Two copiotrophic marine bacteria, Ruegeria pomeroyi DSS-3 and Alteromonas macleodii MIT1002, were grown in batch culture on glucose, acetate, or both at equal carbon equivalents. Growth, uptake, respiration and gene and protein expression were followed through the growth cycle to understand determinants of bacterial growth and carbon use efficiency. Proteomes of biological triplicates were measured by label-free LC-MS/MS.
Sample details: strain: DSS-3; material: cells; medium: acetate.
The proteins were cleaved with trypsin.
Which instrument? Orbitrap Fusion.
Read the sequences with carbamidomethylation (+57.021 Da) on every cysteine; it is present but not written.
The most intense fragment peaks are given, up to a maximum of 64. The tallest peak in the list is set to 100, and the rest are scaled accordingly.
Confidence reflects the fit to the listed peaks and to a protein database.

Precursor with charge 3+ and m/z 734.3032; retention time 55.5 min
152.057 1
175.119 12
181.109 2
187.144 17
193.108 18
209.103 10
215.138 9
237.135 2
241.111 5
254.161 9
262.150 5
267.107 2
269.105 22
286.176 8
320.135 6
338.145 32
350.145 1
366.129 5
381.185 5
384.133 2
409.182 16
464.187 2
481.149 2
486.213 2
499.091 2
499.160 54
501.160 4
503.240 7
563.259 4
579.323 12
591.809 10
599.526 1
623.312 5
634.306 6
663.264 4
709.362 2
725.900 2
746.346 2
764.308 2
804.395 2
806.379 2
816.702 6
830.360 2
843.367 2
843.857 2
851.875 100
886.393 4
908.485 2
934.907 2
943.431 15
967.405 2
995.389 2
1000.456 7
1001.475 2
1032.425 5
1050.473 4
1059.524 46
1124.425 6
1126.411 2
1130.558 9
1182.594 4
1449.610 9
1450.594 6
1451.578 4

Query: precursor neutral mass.
The value is 2199.888 Da, the product of (m/z − 1.00728) and 3.

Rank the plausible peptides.
HMDDPRPLDEACTCPACR
Confidence: very high

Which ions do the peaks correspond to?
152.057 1 ?
175.119 12 y1
181.109 2 ?
187.144 17 ?
193.108 18 ?
209.103 10 ?
215.138 9 ?
237.135 2 ?
241.111 5 a2
254.161 9 PR internal
262.150 5 ?
267.107 2 ?
269.105 22 b2
286.176 8 ?
320.135 6 ?
338.145 32 ?
350.145 1 ?
366.129 5 b3-H2O
381.185 5 ?
384.133 2 b3
409.182 16 ?
464.187 2 ?
481.149 2 b4-H2O
486.213 2 y4-NH3
499.091 2 ?
499.160 54 b4
501.160 4 ?
503.240 7 y4
563.259 4 ?
579.323 12 PRPLD internal
591.809 10 ?
599.526 1 ?
623.312 5 ?
634.306 6 ?
663.264 4 y5
709.362 2 ?
725.900 2 ?
746.346 2 ?
764.308 2 y6
804.395 2 ?
806.379 2 ?
816.702 6 ?
830.360 2 ?
843.367 2 y14-NH3++
843.857 2 ?
851.875 100 y14++
886.393 4 ?
908.485 2 ?
934.907 2 ?
943.431 15 ?
967.405 2 ?
995.389 2 y8
1000.456 7 ?
1001.475 2 ?
1032.425 5 y17++
1050.473 4 ?
1059.524 46 ?
1124.425 6 y9
1126.411 2 ?
1130.558 9 ?
1182.594 4 ?
1449.610 9 y12
1450.594 6 ?
1451.578 4 ?